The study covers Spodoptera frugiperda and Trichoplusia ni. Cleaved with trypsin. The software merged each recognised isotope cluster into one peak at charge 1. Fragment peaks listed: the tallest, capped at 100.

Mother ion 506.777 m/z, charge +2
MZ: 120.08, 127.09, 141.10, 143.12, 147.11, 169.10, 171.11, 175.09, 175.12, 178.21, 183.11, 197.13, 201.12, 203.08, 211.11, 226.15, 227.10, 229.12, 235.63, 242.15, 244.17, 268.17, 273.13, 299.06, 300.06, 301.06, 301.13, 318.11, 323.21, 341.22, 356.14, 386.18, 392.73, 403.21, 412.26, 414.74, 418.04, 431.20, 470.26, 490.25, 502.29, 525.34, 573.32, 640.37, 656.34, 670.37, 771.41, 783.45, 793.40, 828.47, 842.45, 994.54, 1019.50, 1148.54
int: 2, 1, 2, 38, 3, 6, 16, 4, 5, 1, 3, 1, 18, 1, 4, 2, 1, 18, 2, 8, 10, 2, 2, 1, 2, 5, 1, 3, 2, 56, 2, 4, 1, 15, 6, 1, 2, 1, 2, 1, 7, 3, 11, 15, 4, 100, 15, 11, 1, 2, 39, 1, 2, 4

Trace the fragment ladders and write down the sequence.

Neutral mass 1011.539 Da (precursor m/z 506.777, 2+).

y series from the C-terminal end, starting value H2O + H+ (19.018):
y1 147.11: +128.09 = K
y2 244.17: +97.06 = P
y3 341.22: +97.05 = P
y4 412.26: +71.04 = A
y5 525.34: +113.08 = L/I
y6 640.37: +115.03 = D
y7 771.41: +131.04 = M
y8 842.45: +71.04 = A
From the last y ion up to MH+: 170.10 = a gap that may be A + V, or G + L/I (this step gives no order)

Reading from the N-terminal end, the b series starts at a proton (1.007):
b2 171.11: +170.10 = a gap that may be A + V, or G + L/I (this step gives no order)
b3 242.15: +71.04 = A

That gives [170.10 Da]AMDLAPPK; these steps do not settle the rest. L stands for leucine or isoleucine, which have the same mass.

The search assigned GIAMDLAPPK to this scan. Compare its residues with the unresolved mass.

GI weighs 170.106, for the gap of 170.10.
Whole peptide: calculated 1011.542 Da, measured 1011.539.

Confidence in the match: almost certain, 99%
Marked peaks: 147.11 is y1, 244.17 is y2, 341.22 is y3, 412.26 is y4, 525.34 is y5, 640.37 is y6, 771.41 is y7, 842.45 is y8, 171.11 is b2, 242.15 is b3, 226.15 is y2-H2O, 323.21 is y3-H2O, 143.12 is a2, 141.10 is int(AP-CO), 169.10 is int(AP), 175.09 is int(AM-CO), 201.12 is int(DL-CO), 203.08 is int(AM), 229.12 is int(DL), 318.11 is int(AMD), 431.20 is int(IAMD)